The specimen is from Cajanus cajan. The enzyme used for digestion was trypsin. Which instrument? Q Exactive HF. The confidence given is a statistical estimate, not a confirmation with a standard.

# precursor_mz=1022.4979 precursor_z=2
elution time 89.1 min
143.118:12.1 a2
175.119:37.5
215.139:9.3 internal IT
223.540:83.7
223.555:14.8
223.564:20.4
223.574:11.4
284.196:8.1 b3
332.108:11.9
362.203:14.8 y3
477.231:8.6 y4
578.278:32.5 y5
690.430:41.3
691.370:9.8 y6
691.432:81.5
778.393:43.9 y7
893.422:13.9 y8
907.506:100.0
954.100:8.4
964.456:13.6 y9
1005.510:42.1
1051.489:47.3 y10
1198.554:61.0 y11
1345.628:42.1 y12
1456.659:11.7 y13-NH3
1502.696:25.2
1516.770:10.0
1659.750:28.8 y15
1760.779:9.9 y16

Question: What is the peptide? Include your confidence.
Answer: GLITGEQFFSADSLTDSQK, probability 0.99